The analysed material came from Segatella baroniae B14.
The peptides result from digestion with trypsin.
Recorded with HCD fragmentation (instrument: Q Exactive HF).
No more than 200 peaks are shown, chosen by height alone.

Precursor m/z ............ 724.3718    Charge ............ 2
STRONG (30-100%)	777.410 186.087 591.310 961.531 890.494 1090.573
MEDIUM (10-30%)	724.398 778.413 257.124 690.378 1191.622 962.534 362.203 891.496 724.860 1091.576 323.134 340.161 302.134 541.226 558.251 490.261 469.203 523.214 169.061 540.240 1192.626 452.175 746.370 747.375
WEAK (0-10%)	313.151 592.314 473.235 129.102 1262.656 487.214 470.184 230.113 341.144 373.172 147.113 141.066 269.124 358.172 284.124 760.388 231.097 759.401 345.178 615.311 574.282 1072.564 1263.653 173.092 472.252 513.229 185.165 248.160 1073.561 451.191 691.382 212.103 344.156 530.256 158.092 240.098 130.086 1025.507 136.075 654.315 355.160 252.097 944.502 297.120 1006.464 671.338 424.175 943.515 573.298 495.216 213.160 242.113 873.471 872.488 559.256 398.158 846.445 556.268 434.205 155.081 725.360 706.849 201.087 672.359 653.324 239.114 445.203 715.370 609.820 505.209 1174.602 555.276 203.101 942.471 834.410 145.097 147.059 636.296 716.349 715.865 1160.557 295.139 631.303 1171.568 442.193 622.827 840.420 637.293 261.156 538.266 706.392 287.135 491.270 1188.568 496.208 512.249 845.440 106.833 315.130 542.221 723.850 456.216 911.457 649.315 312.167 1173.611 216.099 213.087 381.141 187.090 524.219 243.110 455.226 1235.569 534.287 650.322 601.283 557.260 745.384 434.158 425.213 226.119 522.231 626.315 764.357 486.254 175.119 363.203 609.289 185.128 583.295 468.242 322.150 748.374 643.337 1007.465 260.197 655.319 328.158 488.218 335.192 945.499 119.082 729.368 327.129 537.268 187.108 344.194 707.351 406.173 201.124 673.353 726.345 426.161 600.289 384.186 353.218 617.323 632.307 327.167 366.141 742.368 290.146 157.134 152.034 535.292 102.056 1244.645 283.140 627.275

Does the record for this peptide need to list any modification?
No.

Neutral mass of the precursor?
Mass (neutral) 1446.729 Da, computed as (m/z − 1.00728) × 2.

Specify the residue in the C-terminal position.
It is lysine (K).

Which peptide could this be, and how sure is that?
1. ANATEAISVTQNTK 99%

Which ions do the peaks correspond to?
777.410 → y7
186.087 → b2
591.310 → y5
961.531 → y9
890.494 → y8
1090.573 → y10
778.413 → y7 iso1
257.124 → b3
690.378 → y6
1191.622 → y11
962.534 → y9 iso1
362.203 → y3
891.496 → y8 iso1
1091.576 → y10 iso1
340.161 → b4-H2O
302.134 → int ATE
541.226 → b6-NH3
558.251 → b6
490.261 → y4
469.203 → b5-H2O
169.061 → b2-NH3
540.240 → b6-H2O
1192.626 → y11 iso1
592.314 → y5 iso1
473.235 → y4-NH3
129.102 → y1-H2O
1262.656 → y12
487.214 → b5
470.184 → b5-NH3
230.113 → int TQ
341.144 → b4-NH3
373.172 → int ATEA
147.113 → y1
269.124 → int NAT-H2O
358.172 → b4
284.124 → int ATE-H2O
760.388 → y7-NH3
231.097 → int TE
759.401 → y7-H2O
345.178 → y3-NH3
574.282 → y5-NH3
1072.564 → y10-H2O
1263.653 → y12 iso1
173.092 → int AT
472.252 → y4-H2O
248.160 → y2
1073.561 → y10-H2O iso1
691.382 → y6 iso1
212.103 → int TQ-H2O
344.156 → int TQN
530.256 → a6
158.092 → a2
240.098 → b3-NH3
130.086 → y1-NH3
654.315 → b7-NH3
944.502 → y9-NH3
671.338 → b7
943.515 → y9-H2O
573.298 → y5-H2O
873.471 → y8-NH3
872.488 → y8-H2O
559.256 → b6 iso1
155.081 → int AT-H2O
201.087 → int EA
653.324 → b7-H2O
239.114 → b3-H2O
445.203 → int TQNT
715.370 → p-H2O 2+
1174.602 → y11-NH3
203.101 → int TE-CO
145.097 → int AT-CO
622.827 → y12-H2O 2+
287.135 → int NAT
1173.611 → y11-H2O
216.099 → int NT
213.087 → int TE-H2O
187.090 → b2 iso1
243.110 → int QN
363.203 → y3 iso1
185.128 → int AI
643.337 → a7
655.319 → b7-NH3 iso1
488.218 → b5 iso1
945.499 → y9-NH3 iso1
187.108 → int SV
344.194 → y3-H2O
201.124 → int IS
673.353 → y6-NH3
157.134 → int AI-CO
102.056 → E immonium
1244.645 → y12-H2O